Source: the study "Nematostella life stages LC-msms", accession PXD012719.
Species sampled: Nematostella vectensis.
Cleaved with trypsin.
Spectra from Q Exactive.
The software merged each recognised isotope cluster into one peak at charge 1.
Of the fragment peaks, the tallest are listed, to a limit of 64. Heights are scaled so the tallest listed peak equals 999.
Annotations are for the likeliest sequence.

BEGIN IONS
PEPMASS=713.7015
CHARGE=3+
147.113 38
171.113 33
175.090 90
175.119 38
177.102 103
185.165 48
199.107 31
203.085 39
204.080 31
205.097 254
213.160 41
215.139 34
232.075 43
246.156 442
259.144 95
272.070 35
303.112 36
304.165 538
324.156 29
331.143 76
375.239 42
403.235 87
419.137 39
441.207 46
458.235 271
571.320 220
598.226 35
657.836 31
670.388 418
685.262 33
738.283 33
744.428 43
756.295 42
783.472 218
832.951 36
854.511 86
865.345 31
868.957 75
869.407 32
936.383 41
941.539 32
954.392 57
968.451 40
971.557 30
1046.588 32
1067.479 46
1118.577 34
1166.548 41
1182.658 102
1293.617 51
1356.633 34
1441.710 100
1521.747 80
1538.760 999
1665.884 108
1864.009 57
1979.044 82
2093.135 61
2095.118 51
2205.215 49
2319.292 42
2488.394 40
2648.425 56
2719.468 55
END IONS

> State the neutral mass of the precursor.
(m/z − 1.00728) × 3 = 2138.083 Da.

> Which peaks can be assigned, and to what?
175.12 is y1; 246.16 is y2; 458.24 is y4; 571.32 is y5; 670.39 is y6; 783.47 is y7; 854.51 is y8; 941.54 is y9; 1441.71 is y13; 1538.76 is y14; 205.10 is b2; 304.17 is b3; 403.24 is b4; 1356.63 is b13; 441.21 is y4-NH3; 1521.75 is y14-NH3; 177.10 is a2; 375.24 is a4; 171.11 is internal-PT-CO; 185.17 is internal-IV-CO; 199.11 is internal-PT; 213.16 is internal-IV; 324.16 is internal-PPE; 598.23 is internal-PPEC(+57.02)N; 685.26 is internal-PPEC(+57.02)NS

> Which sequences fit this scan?
GFVVPTPPEC(+57.02)NSAIVLPDAR [near certain, 99%]

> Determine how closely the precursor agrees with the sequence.
The deviation from the calculated m/z of 713.7016 is -0.2 ppm.

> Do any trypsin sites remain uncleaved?
Zero missed sites.

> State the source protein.
Uncharacterized protein (NEMVEDRAFT_v1g247592, A7SV43), residues 803 to 822.

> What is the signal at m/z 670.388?
m/z: 670.388 | Ion: y6 | Description: the last 6 residues (VLPDAR), charge 1+